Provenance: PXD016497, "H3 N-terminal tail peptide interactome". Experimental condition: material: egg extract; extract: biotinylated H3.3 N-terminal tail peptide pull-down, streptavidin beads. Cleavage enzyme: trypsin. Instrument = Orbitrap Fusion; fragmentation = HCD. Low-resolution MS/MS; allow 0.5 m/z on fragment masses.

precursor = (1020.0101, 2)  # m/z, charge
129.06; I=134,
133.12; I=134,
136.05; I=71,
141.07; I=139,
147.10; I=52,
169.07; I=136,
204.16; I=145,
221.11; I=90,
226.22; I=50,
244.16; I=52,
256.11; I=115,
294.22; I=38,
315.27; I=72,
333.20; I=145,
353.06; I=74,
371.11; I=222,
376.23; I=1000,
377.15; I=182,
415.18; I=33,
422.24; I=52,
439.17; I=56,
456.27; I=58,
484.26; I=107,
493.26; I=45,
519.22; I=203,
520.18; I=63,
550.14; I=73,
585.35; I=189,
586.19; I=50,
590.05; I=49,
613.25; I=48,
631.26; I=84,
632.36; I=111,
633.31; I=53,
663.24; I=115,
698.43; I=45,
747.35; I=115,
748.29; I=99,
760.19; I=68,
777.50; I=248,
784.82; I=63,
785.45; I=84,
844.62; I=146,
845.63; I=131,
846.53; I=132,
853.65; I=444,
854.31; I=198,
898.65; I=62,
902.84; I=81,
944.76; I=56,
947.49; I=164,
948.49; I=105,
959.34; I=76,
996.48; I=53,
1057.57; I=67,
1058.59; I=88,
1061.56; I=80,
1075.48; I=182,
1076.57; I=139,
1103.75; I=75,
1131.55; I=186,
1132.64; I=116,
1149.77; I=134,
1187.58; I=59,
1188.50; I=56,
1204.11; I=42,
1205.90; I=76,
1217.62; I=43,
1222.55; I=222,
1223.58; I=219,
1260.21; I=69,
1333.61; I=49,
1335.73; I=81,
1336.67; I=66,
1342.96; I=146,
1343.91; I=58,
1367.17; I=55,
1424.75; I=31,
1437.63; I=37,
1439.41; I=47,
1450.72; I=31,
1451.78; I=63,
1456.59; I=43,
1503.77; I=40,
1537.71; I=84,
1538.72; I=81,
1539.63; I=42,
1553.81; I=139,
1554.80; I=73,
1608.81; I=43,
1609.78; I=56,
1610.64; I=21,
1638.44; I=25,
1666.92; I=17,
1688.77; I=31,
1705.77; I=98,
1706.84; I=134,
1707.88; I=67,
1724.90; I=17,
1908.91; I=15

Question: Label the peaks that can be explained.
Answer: 853.65 -> y15^2+, 1222.55 -> y10, 519.22 -> y4, 1075.48 -> y9 or b10-NH3, 947.49 -> y8, 844.62 -> y15-H2O^2+, 333.20 -> y3, 204.16 -> y2, 1706.84 -> b15, 129.06 -> y1-H2O, 846.53 -> y7, 747.35 -> y6, 632.36 -> y5, 484.26 -> b5-H2O, 948.49 -> y8 M+1, 1705.77 -> y15, 221.11 -> b2, 1058.59 -> y9-NH3, 1537.71 -> y13, 1335.73 -> y11, 1538.72 -> y13 M+1, 315.27 -> y3-H2O, 1707.88 -> b15 M+1, 1057.57 -> y9-H2O, 1336.67 -> y11 M+1, 520.18 -> y4 M+1, 633.31 -> y5 M+1, 147.10 -> y1, 1608.81 -> y14, 1503.77 -> b14-NH3, 1450.72 -> y12

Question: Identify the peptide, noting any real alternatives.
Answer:
1. YGIPASDLFQTVDLWEGK: near certain, 99%